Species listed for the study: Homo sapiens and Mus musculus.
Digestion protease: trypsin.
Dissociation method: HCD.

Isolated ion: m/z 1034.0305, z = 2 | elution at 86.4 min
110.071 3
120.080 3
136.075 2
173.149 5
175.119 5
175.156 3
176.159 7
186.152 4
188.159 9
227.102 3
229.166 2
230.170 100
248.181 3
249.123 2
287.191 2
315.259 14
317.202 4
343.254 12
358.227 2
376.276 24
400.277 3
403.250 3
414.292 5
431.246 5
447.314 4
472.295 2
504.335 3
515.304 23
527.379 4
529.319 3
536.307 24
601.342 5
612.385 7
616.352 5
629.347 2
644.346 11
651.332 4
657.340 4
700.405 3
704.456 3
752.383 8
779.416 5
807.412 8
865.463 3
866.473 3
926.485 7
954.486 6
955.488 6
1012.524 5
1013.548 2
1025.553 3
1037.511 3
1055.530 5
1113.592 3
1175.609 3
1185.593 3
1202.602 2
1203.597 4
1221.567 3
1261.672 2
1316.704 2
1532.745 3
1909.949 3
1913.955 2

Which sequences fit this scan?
{"(tmt)-IGDEYFTFITDC(cam)K(tmt)": "almost certain, 99%"}

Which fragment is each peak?
y1+ = 376.28, y2+ = 536.31, y3+ = 651.33, y4+ = 752.38, y5+ = 865.46, y6+ = 1012.52, y7+ = 1113.59, b1+ = 343.25, b2+ = 400.28, b3+ = 515.30, b4+ = 644.35, b5+ = 807.41, b6+ = 954.49, b7+ = 1055.53, b8+ = 1202.60, b7-H2O+ = 1037.51, a1+ = 315.26, a4+ = 616.35, a5+ = 779.42, a6+ = 926.49, imm(F) = 120.08, imm(Y) = 136.08, whole tag = 230.17, b6+ isotope = 955.49

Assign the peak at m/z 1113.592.
That's y7+ at m/z 1113.592, in other words the last 7 residues (TFITDCK), charge 1+.

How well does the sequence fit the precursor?
+1.4 ppm, based on a calculated m/z of 1034.0291.